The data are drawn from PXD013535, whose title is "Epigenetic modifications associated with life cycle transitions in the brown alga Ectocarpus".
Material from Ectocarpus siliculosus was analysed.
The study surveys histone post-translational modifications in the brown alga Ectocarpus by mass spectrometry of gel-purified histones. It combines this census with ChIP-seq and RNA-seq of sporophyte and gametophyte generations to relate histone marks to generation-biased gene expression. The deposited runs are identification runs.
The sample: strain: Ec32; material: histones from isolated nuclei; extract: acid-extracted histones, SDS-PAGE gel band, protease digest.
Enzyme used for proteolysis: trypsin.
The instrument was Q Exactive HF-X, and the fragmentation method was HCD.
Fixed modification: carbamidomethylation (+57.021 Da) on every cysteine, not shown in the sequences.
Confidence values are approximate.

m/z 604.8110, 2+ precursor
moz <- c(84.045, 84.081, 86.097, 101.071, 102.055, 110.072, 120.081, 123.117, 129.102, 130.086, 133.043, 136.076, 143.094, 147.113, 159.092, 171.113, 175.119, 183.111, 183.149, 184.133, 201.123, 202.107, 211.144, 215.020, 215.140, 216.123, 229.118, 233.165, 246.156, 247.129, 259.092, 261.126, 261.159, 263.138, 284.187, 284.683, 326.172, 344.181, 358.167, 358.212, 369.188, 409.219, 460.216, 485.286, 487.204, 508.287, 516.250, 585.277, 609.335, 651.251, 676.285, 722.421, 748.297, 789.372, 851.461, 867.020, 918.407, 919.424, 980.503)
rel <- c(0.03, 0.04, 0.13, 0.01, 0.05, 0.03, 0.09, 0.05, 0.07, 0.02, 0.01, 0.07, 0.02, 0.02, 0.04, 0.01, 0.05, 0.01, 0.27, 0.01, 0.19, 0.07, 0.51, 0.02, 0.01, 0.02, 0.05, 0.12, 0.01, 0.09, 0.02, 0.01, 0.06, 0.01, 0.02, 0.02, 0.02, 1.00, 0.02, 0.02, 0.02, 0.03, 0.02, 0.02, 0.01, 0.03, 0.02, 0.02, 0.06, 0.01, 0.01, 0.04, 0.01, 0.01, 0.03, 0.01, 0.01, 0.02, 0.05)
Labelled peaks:
y1 +R 175.119
y2 +A 246.156
y3 +Y 409.219
y4 +V 508.287
y5 +T 609.335
y6 +L 722.421
y7 +Q(deam) 851.461
y8 +E 980.503
b2 +DI 229.118
b4 +EQ(deam) 487.204
a2 201.123
internal-Q(deam)LT-H2O 326.172
internal-Q(deam)LT 344.181
E-H2O immonium 84.045
L/I immonium 86.097
E immonium 102.055
Y immonium 136.076
Ranking:
1. DIEQ(deam)LTVYAR [98%]
Modified residues: deamidation on Q4
Theoretical neutral mass: 1207.6085 Da
Mass error: -0.8 ppm
Bond coverage: 8 of 9
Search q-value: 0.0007
Protein match: Extrinsic protein in photosystem II (Esi_0099_0089, D8LUC2)
Species: Ectocarpus siliculosus